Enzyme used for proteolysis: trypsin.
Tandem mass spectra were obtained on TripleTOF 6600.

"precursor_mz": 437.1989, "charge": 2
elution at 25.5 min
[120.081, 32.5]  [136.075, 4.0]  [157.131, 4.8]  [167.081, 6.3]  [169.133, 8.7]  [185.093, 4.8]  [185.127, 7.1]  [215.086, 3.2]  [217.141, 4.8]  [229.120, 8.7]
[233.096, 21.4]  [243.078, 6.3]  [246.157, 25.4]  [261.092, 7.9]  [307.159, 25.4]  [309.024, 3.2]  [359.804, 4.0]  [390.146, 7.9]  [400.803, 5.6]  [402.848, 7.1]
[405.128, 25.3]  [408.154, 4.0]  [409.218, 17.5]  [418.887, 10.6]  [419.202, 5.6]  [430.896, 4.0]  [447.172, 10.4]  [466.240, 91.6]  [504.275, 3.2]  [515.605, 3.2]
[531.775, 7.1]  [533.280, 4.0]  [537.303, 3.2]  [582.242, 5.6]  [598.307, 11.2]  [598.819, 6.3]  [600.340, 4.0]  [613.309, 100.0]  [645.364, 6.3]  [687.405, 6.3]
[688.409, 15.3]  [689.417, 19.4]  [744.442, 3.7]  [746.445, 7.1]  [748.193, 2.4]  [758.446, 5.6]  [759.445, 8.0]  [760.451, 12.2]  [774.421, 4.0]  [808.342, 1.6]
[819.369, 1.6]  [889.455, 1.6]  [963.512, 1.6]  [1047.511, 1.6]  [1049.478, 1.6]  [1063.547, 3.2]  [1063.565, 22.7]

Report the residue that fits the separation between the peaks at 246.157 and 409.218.
They sit 163.061 apart, and that matches tyrosine (Y) (residue mass 163.063).

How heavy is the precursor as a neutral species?
It comes to 872.383 Da, via (m/z − 1.00728) × 2.

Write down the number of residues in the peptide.
Its length is 7 residues.

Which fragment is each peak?
y2 +AR (246.157), y3 +Y (409.218), y4 +G (466.240), y5 +F (613.309), y5++ (307.159), b2 +EM (261.092), b3 +F (408.154), b2-H2O (243.078), b3-H2O (390.146), b4-H2O (447.172), a2 (233.096), imm F (120.081), imm Y (136.075)

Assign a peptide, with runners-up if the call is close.
EMFGYAR, 0.98

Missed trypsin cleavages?
None present.

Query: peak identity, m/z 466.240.
Assignment for m/z 466.240: y4, i.e. the last 4 residues (GYAR), charge 1+.

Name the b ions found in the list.
b2 and b3.